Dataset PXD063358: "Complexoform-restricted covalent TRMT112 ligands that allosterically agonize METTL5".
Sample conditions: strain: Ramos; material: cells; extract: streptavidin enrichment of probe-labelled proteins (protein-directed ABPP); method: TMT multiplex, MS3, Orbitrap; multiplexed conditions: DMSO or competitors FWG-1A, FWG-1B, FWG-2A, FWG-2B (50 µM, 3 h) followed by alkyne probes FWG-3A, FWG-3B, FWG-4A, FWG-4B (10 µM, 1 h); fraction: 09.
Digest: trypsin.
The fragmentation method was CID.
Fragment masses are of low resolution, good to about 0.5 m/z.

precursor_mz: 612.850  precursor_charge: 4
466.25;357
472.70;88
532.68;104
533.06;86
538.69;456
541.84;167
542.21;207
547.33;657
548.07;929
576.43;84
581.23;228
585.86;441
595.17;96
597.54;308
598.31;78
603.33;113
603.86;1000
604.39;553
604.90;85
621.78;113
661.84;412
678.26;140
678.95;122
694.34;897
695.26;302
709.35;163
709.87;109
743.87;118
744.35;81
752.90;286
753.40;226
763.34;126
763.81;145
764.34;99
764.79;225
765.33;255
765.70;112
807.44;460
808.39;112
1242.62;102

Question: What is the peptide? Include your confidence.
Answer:
#1 [TMTpro]-LK[TMTpro]NEIPNSHILDQYR | almost certain, 99%

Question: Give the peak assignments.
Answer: 466.25 y3, 581.23 y4, 694.34 y5, 807.44 y6, 472.70 y7++, 1242.62 y10, 621.78 y10++, 678.26 y11++, 547.33 b4++, 603.86 b5++, 709.35 b7++, 752.90 b8++, 585.86 b10+++, 661.84 b12+++, 695.26 y5 M+1, 808.39 y6 M+1

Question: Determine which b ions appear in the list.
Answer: b4, b5, b7, b8, b10 and b12.